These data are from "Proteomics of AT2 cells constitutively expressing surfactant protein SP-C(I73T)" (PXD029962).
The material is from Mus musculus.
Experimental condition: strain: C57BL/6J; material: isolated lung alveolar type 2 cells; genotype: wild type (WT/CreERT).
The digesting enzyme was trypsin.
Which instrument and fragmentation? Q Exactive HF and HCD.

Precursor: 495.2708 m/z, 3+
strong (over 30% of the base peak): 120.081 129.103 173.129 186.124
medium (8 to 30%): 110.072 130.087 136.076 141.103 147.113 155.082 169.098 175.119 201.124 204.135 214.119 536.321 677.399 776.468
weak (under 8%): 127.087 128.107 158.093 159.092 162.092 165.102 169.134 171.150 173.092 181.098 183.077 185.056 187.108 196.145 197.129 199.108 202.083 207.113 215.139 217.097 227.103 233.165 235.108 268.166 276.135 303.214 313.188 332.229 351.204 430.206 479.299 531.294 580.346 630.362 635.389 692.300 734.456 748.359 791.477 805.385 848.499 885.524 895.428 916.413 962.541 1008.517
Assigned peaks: 120.081 F immonium | 129.103 y1-H2O | 130.087 y1-NH3 | 147.113 y1 | 173.129 a2 | 201.124 b2 | 214.119 internal GGV | 313.188 internal GGVV | 351.204 y3 | 536.321 y4 | 635.389 y5 | 734.456 y6 | 791.477 y7 | 848.499 y8 | 962.541 y9
Likeliest peptide: SLFSSNGGVVK(cam)GFK
Match probability: 0.70
Observed mass: 1482.791 Da